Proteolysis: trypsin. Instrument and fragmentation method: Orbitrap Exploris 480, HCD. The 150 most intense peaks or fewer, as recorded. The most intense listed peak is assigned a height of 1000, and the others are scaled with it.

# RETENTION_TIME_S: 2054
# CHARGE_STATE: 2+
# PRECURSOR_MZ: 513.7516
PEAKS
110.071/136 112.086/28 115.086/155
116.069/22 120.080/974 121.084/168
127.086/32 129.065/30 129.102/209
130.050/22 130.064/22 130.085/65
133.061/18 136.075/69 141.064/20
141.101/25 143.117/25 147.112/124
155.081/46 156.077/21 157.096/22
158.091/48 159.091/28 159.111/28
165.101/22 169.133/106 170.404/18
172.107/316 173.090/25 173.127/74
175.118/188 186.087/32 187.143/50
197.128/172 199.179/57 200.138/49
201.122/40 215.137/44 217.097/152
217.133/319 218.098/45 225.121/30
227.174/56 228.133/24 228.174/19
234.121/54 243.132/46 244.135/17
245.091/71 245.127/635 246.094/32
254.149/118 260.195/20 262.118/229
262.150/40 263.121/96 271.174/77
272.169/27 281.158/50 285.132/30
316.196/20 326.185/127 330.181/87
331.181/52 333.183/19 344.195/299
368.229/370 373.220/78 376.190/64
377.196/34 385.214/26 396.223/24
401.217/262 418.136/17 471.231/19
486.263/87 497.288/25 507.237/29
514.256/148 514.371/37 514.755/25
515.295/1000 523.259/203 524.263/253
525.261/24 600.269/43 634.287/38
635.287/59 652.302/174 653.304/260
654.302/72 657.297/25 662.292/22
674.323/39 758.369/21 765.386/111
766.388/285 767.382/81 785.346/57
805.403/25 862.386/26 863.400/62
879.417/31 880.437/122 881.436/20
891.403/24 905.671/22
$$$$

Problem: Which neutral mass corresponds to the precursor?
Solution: 1025.489 Da = 2 × (m/z − 1.00728).

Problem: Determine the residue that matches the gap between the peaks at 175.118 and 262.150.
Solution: The observed gap, 87.032, agrees with the residue mass of serine (S), 87.032.

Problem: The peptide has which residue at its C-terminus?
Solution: R (arginine).

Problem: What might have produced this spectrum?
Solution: FNIEFNSR (prob. 0.99)

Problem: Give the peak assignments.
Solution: {"112.086": "R-NH3 immonium", "120.080": "F immonium", "121.084": "F immonium isotope", "158.091": "y1-NH3+", "175.118": "y1+", "234.121": "a2+", "245.091": "b2-NH3+", "245.127": "y2-NH3+", "262.118": "b2+", "262.150": "y2+", "263.121": "b2+ isotope", "376.190": "y3+", "377.196": "y3+ isotope", "523.259": "y4+", "634.287": "b5-NH3+", "652.302": "y5+", "765.386": "y6+", "879.417": "y7+"}

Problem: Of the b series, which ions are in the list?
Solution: b2.

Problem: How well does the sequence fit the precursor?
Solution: By calculation the m/z is 513.7538, which means an error of -4.3 ppm.

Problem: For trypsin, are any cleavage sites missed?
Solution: None were missed.

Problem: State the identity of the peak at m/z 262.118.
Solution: The m/z 262.118 peak is b2+, meaning the first 2 residues (FN), charge 1+.